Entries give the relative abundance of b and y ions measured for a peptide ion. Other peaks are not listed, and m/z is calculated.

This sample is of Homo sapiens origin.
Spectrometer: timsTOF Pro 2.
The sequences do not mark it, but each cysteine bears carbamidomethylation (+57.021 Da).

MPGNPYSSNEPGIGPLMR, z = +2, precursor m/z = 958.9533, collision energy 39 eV
mz:286.122 ab:68 [b3+]
mz:400.165 ab:94 [b4+]
mz:516.296 ab:92 [y4+]
mz:573.318 ab:97 [y5+]
mz:660.281 ab:68 [b6+]
mz:747.313 ab:32 [b7+]
mz:840.476 ab:52 [y8+]
mz:1077.431 ab:100 [b10+]
mz:1083.562 ab:35 [y10+]
mz:1170.594 ab:70 [y11+]
mz:1257.626 ab:32 [y12+]
mz:1517.742 ab:19 [y14+]

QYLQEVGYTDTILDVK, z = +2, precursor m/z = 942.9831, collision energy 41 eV
mz:246.181 ab:89 [y2+]
mz:292.129 ab:54 [b2+]
mz:361.208 ab:99 [y3+]
mz:405.213 ab:76 [b3+]
mz:474.292 ab:71 [y4+]
mz:533.272 ab:65 [b4+]
mz:587.376 ab:73 [y5+]
mz:662.314 ab:80 [b5+]
mz:688.424 ab:13 [y6+]
mz:761.383 ab:77 [b6+]
mz:803.451 ab:56 [y7+]
mz:818.404 ab:68 [b7+]
mz:904.499 ab:89 [y8+]
mz:981.468 ab:36 [b8+]
mz:1067.562 ab:52 [y9+]
mz:1082.515 ab:20 [b9+]
mz:1124.583 ab:100 [y10+]
mz:1223.652 ab:94 [y11+]
mz:1352.694 ab:23 [y12+]
mz:1480.753 ab:77 [y13+]
mz:1593.837 ab:23 [y14+]

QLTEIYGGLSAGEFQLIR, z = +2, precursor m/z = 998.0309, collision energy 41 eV
mz:242.150 ab:100 [b2+]
mz:472.240 ab:92 [b4+]
mz:585.324 ab:67 [b5+]
mz:676.414 ab:64 [y5+]
mz:748.388 ab:73 [b6+]
mz:805.409 ab:32 [b7+]
mz:862.478 ab:26 [y7+]
mz:933.515 ab:63 [y8+]
mz:975.515 ab:93 [b9+]
mz:1020.547 ab:30 [y9+]
mz:1062.547 ab:12 [b10+]
mz:1190.653 ab:48 [y11+]
mz:1247.674 ab:14 [y12+]
mz:1410.738 ab:60 [y13+]

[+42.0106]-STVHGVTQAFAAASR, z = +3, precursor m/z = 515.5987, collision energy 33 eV
mz:330.166 ab:100 [b3+]
mz:462.233 ab:41 [b9++]
mz:467.225 ab:55 [b4+]
mz:511.275 ab:7 [y10++]
mz:535.767 ab:53 [b10++]
mz:608.315 ab:43 [y12++]
mz:693.368 ab:47 [y7+]

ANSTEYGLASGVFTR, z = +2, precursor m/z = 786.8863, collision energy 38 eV
mz:273.119 ab:97 [b3+]
mz:423.235 ab:69 [y3+]
mz:503.210 ab:62 [b5+]
mz:522.303 ab:64 [y4+]
mz:579.325 ab:91 [y5+]
mz:666.357 ab:82 [y6+]
mz:723.294 ab:100 [b7+]
mz:737.394 ab:89 [y7+]
mz:836.378 ab:66 [b8+]
mz:850.478 ab:45 [y8+]
mz:907.500 ab:57 [y9+]
mz:994.448 ab:41 [b10+]
mz:1051.469 ab:10 [b11+]
mz:1070.563 ab:89 [y10+]
mz:1199.605 ab:33 [y11+]
mz:1300.653 ab:45 [y12+]
mz:1387.685 ab:34 [y13+]

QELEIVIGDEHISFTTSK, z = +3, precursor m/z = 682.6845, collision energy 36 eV
mz:258.108 ab:44 [b2+]
mz:371.193 ab:29 [b3+]
mz:436.240 ab:25 [y4+]
mz:460.745 ab:59 [y8++]
mz:500.235 ab:41 [b4+]
mz:525.267 ab:58 [y9++]
mz:582.780 ab:56 [y10++]
mz:583.309 ab:27 [y5+]
mz:611.291 ab:52 [y11++]
mz:613.319 ab:15 [b5+]
mz:667.833 ab:100 [y12++]
mz:670.341 ab:39 [y6+]
mz:712.388 ab:24 [b6+]
mz:717.367 ab:50 [y13++]
mz:783.425 ab:45 [y7+]
mz:838.430 ab:67 [y15++]
mz:894.973 ab:49 [y16++]
mz:920.484 ab:15 [y8+]
mz:1049.526 ab:30 [y9+]
mz:1164.553 ab:12 [y10+]
mz:1221.575 ab:29 [y11+]
mz:1334.659 ab:7 [y12+]
mz:1433.727 ab:36 [y13+]

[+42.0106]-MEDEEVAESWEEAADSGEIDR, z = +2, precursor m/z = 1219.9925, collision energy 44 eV
mz:290.146 ab:100 [y2+]
mz:403.230 ab:97 [y3+]
mz:547.170 ab:66 [b4+]
mz:676.213 ab:83 [b5+]
mz:775.281 ab:14 [b6+]
mz:791.353 ab:60 [y7+]
mz:846.319 ab:29 [b7+]
mz:862.390 ab:40 [y8+]
mz:933.427 ab:68 [y9+]
mz:975.361 ab:38 [b8+]
mz:1062.470 ab:14 [y10+]
mz:1191.512 ab:88 [y11+]
mz:1464.624 ab:14 [y13+]
mz:1506.558 ab:14 [b12+]
mz:1664.703 ab:55 [y15+]

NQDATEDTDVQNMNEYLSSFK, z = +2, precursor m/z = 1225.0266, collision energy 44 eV
mz:381.213 ab:93 [y3+]
mz:468.245 ab:100 [y4+]
mz:744.393 ab:20 [y6+]
mz:774.290 ab:61 [b7+]
mz:990.365 ab:100 [b9+]
mz:1360.620 ab:70 [y11+]
mz:1459.689 ab:67 [y12+]
mz:1675.763 ab:20 [y14+]

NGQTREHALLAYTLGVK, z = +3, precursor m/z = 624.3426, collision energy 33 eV
mz:300.130 ab:42 [b3+]
mz:401.178 ab:16 [b4+]
mz:412.194 ab:55 [b7++]
mz:416.287 ab:39 [y4+]
mz:447.712 ab:100 [b8++]
mz:504.254 ab:52 [b9++]
mz:517.334 ab:51 [y5+]
mz:557.279 ab:37 [b5+]
mz:560.797 ab:51 [b10++]
mz:596.315 ab:48 [b11++]
mz:677.847 ab:54 [b12++]
mz:680.398 ab:33 [y6+]
mz:686.322 ab:6 [b6+]
mz:728.371 ab:34 [b13++]
mz:751.435 ab:71 [y7+]
mz:786.449 ab:30 [y14++]
mz:823.381 ab:33 [b7+]
mz:850.478 ab:31 [y15++]
mz:864.519 ab:39 [y8+]
mz:878.989 ab:26 [y16++]
mz:894.418 ab:22 [b8+]
mz:977.603 ab:30 [y9+]
mz:1007.502 ab:24 [b9+]
mz:1048.640 ab:35 [y10+]
mz:1120.586 ab:25 [b10+]
mz:1191.623 ab:27 [b11+]

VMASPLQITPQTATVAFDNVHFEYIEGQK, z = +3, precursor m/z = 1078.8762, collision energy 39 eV
mz:302.153 ab:100 [b3+]
mz:389.185 ab:46 [b4+]
mz:461.235 ab:63 [y4+]
mz:575.780 ab:86 [y9++]
mz:599.322 ab:76 [b6+]
mz:682.336 ab:90 [y11++]
mz:727.381 ab:27 [b7+]
mz:840.465 ab:85 [b8+]
mz:898.436 ab:45 [y15++]
mz:941.512 ab:62 [b9+]
mz:1147.558 ab:69 [y20++]
mz:1150.553 ab:92 [y9+]
mz:1198.082 ab:67 [y21++]
mz:1249.623 ab:11 [y10+]
mz:1254.624 ab:46 [y22++]
mz:1318.653 ab:49 [y23++]
mz:1363.664 ab:61 [y11+]
mz:1423.722 ab:37 [y25++]
mz:1467.238 ab:11 [y26++]